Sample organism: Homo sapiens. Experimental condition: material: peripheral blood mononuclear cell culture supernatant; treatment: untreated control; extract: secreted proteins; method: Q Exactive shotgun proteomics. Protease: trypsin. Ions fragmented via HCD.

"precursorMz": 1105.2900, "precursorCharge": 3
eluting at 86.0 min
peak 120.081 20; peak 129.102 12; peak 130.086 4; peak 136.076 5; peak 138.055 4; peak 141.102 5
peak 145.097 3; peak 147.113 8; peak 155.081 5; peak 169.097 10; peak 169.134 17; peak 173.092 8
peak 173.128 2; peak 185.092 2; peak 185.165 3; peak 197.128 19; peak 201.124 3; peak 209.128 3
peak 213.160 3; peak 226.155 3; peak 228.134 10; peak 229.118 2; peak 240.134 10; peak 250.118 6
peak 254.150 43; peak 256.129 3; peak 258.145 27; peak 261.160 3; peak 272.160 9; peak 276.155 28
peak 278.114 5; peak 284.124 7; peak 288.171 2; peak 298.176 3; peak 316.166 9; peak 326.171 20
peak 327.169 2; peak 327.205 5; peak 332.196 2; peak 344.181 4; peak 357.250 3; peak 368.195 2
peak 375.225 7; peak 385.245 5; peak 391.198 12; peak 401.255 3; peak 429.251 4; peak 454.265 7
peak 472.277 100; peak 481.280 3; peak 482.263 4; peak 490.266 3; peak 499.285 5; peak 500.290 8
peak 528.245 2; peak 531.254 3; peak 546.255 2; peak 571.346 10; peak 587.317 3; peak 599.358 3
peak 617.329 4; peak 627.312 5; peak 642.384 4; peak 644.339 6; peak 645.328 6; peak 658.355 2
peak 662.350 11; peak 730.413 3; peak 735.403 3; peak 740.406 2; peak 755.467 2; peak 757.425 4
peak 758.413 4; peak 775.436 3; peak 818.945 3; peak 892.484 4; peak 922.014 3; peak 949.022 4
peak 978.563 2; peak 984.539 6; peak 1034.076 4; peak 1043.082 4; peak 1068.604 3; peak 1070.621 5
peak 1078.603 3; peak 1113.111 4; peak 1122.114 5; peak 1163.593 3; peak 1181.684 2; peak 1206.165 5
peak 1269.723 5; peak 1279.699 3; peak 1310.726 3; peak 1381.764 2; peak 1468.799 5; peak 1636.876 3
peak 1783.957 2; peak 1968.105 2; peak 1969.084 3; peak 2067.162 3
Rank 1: ATVLNYLPKC(cam)IRVSVQLEASPAFLAVPVEK at M+1
ID confidence: good, 90%
Modified residues: carbamidomethylation on C10 | Molecular formula: C152H250N38O42S | Theoretical neutral mass: 3311.8316 Da | Backbone bonds with an ion: 19 of 29 | Protein's organism: Homo sapiens | Measured neutral mass: 3312.848 Da (M+1 peak) | Stretches of unproven order: A1-T2, P8-Q16, P21-A22
Identified fragments: [(147.113, "y1"), (276.155, "y2"), (375.225, "y3"), (472.277, "y4"), (571.346, "y5"), (642.384, "y6"), (755.467, "y7"), (1070.621, "y10"), (1269.723, "y23^2"), (173.092, "b2"), (272.160, "b3"), (385.245, "b4"), (499.285, "b5"), (662.350, "b6"), (775.436, "b7"), (922.014, "b16^2"), (978.563, "b17^2"), (1043.082, "b18^2"), (1078.603, "b19^2"), (1122.114, "b20^2"), (1206.165, "b22^2"), (1279.699, "b23^2"), (129.102, "y1-18"), (130.086, "y1-17"), (258.145, "y2-18"), (454.265, "y4-18"), (1068.604, "y20-17^2"), (155.081, "b2-18"), (254.150, "b3-18"), (481.280, "b5-18"), (482.263, "b5-17"), (644.339, "b6-18"), (645.328, "b6-17"), (757.425, "b7-18"), (758.413, "b7-17"), (2067.162, "b18-18"), (1034.076, "b18-18^2"), (1113.111, "b20-18^2"), (145.097, "a2"), (357.250, "a4"), (141.102, "int. PA-28"), (169.097, "int. PA"), (169.134, "int. VP-28"), (173.128, "int. TV-28"), (185.092, "int. SP"), (185.165, "int. VL-28"), (197.128, "int. VP"), (201.124, "int. TV"), (213.160, "int. VL"), (226.155, "int. PK"), (228.134, "int. LN"), (229.118, "int. VE"), (250.118, "int. NY-28"), (256.129, "int. ASP"), (261.160, "int. FL"), (278.114, "int. NY"), (316.166, "int. PAF"), (326.171, "int. PVE"), (327.169, "int. ASPA"), (327.205, "int. VLN"), (332.196, "int. AFL"), (391.198, "int. LNY"), (429.251, "int. PAFL"), (490.266, "int. VLNY"), (500.290, "int. PAFLA"), (599.358, "int. PAFLAV"), (120.081, "Imm-F"), (136.076, "Imm-Y")]